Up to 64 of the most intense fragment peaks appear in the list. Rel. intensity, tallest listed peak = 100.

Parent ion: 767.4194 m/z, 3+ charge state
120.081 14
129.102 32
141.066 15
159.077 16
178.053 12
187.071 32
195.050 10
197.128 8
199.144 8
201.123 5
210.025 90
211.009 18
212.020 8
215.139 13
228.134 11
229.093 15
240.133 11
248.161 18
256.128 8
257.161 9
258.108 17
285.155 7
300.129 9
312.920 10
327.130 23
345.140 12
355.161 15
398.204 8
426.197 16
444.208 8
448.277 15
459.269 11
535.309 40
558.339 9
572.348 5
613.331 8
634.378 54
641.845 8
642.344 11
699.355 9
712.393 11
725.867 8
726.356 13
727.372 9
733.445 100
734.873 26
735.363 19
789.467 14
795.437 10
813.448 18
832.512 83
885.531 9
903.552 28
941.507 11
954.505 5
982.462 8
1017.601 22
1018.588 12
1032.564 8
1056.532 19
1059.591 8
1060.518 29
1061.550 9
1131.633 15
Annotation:
248.161 y2
448.277 y4
535.309 y5
634.378 y6
733.445 y7
832.512 y8
903.552 y9
1017.601 y10
1131.633 y11
187.071 b2
258.108 b3
345.140 b4
444.208 b5
813.448 b8
941.507 b9
1056.532 b10
699.355 b13^2
734.873 b14^2
129.102 y1-H2O
885.531 y9-H2O
327.130 b4-H2O
426.197 b5-H2O
795.437 b8-H2O
725.867 b14-H2O^2
726.356 b14-NH3^2
159.077 a2
197.128 internal LT-H2O
199.144 internal VV
201.123 internal SL
215.139 internal LT
228.134 internal VQ
229.093 internal NN
257.161 internal QK
285.155 internal NAV
300.129 internal NNA
Matches:
  ADASVQKLQDLNNAVVVSSLTK (confidence 0.99)
Chemical formula: C98H170N28O35
Bond coverage: 16 of 21

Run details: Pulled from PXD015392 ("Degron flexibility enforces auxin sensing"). Origin (species): Arabidopsis thaliana. The proteins were cleaved with trypsin. Instrument | Q Exactive Plus.